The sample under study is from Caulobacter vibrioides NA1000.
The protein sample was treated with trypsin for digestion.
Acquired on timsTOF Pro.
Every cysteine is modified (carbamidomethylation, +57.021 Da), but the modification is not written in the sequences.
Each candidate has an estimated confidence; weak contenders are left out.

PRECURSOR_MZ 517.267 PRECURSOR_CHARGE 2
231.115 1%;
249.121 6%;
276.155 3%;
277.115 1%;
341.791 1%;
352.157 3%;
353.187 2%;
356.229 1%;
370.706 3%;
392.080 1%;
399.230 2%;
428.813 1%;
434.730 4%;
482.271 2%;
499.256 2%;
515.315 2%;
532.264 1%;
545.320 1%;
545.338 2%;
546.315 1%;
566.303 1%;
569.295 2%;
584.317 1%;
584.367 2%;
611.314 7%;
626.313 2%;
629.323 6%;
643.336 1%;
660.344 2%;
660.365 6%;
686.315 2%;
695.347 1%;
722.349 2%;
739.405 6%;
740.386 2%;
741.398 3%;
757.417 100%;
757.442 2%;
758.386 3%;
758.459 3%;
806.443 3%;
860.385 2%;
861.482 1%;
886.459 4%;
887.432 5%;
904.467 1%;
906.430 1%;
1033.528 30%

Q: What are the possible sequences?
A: {"FEPDRLEK": "secure"}

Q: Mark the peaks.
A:
  249.121 a2
  276.155 y2
  277.115 b2
  370.706 y6-NH3 2+
  399.230 internal RLE
  434.730 y7-H2O 2+
  482.271 internal PDRL
  545.338 y4
  611.314 internal PDRLE
  643.336 y5-NH3
  660.365 y5
  739.405 y6-H2O
  757.417 y6
  758.386 b6
  886.459 y7
  887.432 b7
  1033.528 prec

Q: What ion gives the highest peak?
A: Ion y6 is the peak at m/z 757.417: the last 6 residues (PDRLEK), charge 1+.